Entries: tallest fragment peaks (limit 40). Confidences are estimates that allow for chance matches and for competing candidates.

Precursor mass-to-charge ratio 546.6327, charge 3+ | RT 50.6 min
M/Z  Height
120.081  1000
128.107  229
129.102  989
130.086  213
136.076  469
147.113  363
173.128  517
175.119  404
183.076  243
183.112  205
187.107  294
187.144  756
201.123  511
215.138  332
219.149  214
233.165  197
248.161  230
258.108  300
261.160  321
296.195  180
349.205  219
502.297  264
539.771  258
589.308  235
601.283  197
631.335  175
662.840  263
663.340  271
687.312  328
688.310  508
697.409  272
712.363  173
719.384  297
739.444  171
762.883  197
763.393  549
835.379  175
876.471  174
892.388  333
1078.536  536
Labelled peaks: 147.113: y1 +K, 248.161: y2 +T, 763.393: y7, 876.471: y8 +I, 1078.536: y10 +SD, 539.771: y10(2+), 589.308: y11(2+) +V, 662.840: y12(2+) +F, 719.384: y13(2+) +L, 201.123: b2 +VT, 129.102: y1-18, 130.086: y1-17, 183.112: b2-18, 296.195: b3-18, 173.128: a2, 187.107: internal VS, 187.144: internal TL-28, 215.138: internal TL, 233.165: internal LF-28, 261.160: internal LF, 120.081: immonium F, 663.340: y12(2+) isotope
Shortlist: {"VTLFVSDISGNKETK": "99%"}
Molecular formula: C72H120N18O25 | Monoisotopic mass: 1636.8672 Da | Explained intensity: 64% | Protein: SH3 domain-binding glutamic acid-rich-like protein 3 (SH3BGRL3, A0A2B4SZB3) | Protein positions: 5-19 | Precursor neutral mass: 1636.876 Da

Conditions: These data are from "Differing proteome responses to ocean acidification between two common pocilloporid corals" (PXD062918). Biological source: Stylophora pistillata. Proteolysis was carried out with trypsin. For these spectra the fragmentation method was HCD.